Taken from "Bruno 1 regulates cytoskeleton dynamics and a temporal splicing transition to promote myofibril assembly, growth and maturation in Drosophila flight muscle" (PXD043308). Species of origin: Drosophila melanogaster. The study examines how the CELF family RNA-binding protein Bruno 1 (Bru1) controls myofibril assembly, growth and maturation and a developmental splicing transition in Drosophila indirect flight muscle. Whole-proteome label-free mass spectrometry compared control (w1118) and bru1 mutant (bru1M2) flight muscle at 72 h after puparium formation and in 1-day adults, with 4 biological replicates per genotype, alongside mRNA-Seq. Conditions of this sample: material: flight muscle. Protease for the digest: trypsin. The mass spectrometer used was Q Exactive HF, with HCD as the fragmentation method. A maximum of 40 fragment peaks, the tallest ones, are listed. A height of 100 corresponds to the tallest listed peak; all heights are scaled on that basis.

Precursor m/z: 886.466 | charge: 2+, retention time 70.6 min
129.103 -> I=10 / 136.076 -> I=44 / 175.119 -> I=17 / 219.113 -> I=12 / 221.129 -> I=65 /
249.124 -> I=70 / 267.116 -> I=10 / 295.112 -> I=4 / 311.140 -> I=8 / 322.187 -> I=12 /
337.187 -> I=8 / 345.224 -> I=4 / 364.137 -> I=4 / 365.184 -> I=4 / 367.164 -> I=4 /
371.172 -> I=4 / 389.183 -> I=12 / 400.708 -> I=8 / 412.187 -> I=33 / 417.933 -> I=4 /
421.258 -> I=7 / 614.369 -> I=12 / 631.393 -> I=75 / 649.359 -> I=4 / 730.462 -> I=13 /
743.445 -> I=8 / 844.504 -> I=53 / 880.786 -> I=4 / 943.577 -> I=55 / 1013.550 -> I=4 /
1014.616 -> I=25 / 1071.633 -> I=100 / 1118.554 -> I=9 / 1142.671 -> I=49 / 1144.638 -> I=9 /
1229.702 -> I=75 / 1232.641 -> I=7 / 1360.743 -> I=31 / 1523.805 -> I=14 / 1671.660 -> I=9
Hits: {"TFYMSAGAVNVPIVFR": "almost certain"}
Theoretical neutral mass: 1770.9127 Da | Intensity explained: 86% | Backbone bonds with an ion: 13 of 15 | Stretches of unproven order: T1-F2, P12-I13
Matched peaks: imm Y at 136.076, y1 at 175.119, a2 at 221.129, b2 at 249.124, internal YM-28 at 267.116, internal YM at 295.112, internal FY at 311.140, y2 at 322.187, b3 at 412.187, y3 at 421.258, y5-17 at 614.369, y5 at 631.393, y6 at 730.462, y7 at 844.504, y8 at 943.577, y9 at 1014.616, y10 at 1071.633, y11 at 1142.671, y12 at 1229.702, y13 at 1360.743, y14 at 1523.805